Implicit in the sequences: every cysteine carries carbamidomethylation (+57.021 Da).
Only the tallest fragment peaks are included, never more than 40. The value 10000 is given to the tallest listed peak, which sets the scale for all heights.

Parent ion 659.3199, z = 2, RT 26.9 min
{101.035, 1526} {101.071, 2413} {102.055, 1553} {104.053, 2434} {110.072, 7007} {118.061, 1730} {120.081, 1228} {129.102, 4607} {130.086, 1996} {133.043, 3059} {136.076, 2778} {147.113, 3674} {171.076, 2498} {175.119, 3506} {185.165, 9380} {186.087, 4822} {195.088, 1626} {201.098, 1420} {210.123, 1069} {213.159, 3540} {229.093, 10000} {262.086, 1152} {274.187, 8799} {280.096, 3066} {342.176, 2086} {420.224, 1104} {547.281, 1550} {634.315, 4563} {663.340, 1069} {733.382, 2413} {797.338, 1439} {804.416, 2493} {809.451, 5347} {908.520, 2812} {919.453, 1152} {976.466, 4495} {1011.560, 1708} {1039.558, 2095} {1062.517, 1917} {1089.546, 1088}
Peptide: (carb)-GQLGDAVSGTDVR
Confidence: probable
Molecular formula: C52H88N18O22
Mass error: -5.2 ppm
Share of listed intensity explained: 39%
Bonds covered: 10 of 12
Organism: Homo sapiens
Measured neutral mass: 1316.625 Da
Annotation: 101.04 b1; 101.07 Imm-Q; 175.12 y1; 201.10 a2; 229.09 b2; 274.19 y2; 342.18 b3; 547.28 y5; 634.32 y6; 733.38 y7; 804.42 y8; 919.45 y9; 976.47 y10; 1089.55 y11

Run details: Sample from Homo sapiens. Sample details: material: lung tissue; clinical group: adjacent non-tumor lung; method: label-free LC-MS/MS, Q Exactive, basic reversed-phase fractionation; fraction: bRPLC fraction 01. Digestion of the proteins employed trypsin. Note that fragmentation was by HCD.